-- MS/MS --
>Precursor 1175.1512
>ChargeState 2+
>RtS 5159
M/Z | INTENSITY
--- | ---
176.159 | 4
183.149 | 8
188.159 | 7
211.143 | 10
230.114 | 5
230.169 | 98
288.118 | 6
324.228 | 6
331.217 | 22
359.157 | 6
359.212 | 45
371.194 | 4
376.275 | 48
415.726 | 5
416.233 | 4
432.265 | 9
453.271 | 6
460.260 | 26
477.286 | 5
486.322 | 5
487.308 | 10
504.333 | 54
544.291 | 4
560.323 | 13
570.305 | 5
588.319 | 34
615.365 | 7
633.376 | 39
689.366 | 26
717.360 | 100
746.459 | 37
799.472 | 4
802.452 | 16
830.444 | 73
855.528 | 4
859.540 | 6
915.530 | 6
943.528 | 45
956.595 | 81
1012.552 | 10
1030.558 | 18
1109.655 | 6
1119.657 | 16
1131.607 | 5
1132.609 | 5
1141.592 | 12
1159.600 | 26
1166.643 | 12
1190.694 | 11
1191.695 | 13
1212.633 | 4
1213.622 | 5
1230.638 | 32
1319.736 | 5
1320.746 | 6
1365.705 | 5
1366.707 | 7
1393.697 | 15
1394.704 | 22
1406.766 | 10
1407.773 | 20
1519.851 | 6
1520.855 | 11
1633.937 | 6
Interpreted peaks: 376.275 = y1+ +K(tmt), 504.333 = y2+ +Q, 633.376 = y3+ +E, 746.459 = y4+ +L, 859.540 = y5+ +I, 956.595 = y6+ +P, 1119.657 = y7+ +Y, 1190.694 = y8+ +A, 1319.736 = y9+ +E, 1406.766 = y10+ +S, 1519.851 = y11+ +L, 359.212 = b1+ +(tmt)-E, 460.260 = b2+ +T, 588.319 = b3+ +Q, 717.360 = b4+ +E, 830.444 = b5+ +L, 943.528 = b6+ +L, 1030.558 = b7+ +S, 1159.600 = b8+ +E, 1230.638 = b9+ +A, 1393.697 = b10+ +Y, 486.322 = y2-H2O+, 487.308 = y2-NH3+, 615.365 = y3-H2O+, 570.305 = b3-H2O+, 1012.552 = b7-H2O+, 1141.592 = b8-H2O+, 1212.633 = b9-H2O+, 1213.622 = b9-NH3+, 331.217 = a1+, 432.265 = a2+, 560.323 = a3+, 689.366 = a4+, 802.452 = a5+, 915.530 = a6+, 1131.607 = a8+, 1365.705 = a10+, 1166.643 = precursor-NH3++, 183.149 = internal-PI-CO, 211.143 = internal-PI, 230.114 = internal-TQ, 288.118 = internal-SEA, 324.228 = internal-PIL, 359.157 = internal-TQE, 371.194 = internal-QEL, 453.271 = internal-PILE, 230.169 = whole tag, 1132.609 = a8+ iso1, 1191.695 = y8+ iso1, 1320.746 = y9+ iso1, 1366.707 = a10+ iso1, 1394.704 = b10+ iso1
Likeliest peptide: (tmt)-ETQELLSEAYPILEQK(tmt)
Match confidence: 99%
Mods: a TMT 6/10/11-plex tag on the N-terminus and a TMT 6/10/11-plex tag on K16; Calculated mass: 2348.2881 Da; Error: -0.1 ppm; Share of listed intensity explained: 93%; Backbone bonds with an ion: 15 of 15; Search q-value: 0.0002; Organism: Mus musculus; Precursor neutral mass: 2348.288 Da

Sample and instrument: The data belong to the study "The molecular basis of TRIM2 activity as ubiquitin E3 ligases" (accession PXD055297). The study's record names Homo sapiens and Mus musculus. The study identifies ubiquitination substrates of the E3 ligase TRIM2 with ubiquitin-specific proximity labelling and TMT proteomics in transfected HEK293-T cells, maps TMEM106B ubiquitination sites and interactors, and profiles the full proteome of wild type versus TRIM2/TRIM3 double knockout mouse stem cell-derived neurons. Conditions of this sample: method: TMT isobaric labelling, high pH reversed-phase fractionation, nanoLC-MS/MS DDA; fraction: fraction 10. Protease: trypsin. The technique used to fragment the peptides was HCD.